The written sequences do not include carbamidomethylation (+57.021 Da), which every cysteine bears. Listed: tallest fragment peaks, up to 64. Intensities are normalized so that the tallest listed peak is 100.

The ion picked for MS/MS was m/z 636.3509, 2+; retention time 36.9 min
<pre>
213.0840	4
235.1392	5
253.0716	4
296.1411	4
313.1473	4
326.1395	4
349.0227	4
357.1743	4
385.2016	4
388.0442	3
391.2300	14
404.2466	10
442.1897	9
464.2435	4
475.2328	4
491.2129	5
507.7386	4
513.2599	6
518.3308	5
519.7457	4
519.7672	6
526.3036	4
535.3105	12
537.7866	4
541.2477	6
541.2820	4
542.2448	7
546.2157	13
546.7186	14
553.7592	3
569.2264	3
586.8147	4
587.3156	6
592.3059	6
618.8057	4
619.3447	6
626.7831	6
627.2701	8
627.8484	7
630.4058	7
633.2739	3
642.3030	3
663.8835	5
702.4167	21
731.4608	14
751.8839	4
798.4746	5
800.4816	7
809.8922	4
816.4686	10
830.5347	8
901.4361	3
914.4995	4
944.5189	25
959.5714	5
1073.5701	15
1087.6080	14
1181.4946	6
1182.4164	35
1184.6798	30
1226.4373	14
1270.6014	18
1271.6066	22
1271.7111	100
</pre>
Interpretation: SPQEVTLIAVSK, probability 90%
Mods: none
Formula: C56H98N14O19
Calculated monoisotopic mass: 1270.7133 Da
Matched intensity: 33%
Cleavages seen: 6 of 11
Precursor neutral mass: 1270.687 Da
Order not fixed by the main ion series: P2-Q3, A9-K12
Labelled peaks: 313.1473 is b3+, 404.2466 is y4+, 442.1897 is b4+, 535.3105 is y10-H2O++, 627.8484 is p-NH3++, 642.3030 is b6+, 731.4608 is y7+, 830.5347 is y8+, 959.5714 is y9+, 1184.6798 is y11+, 1271.7111 is p+

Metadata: Digestion was done with trypsin.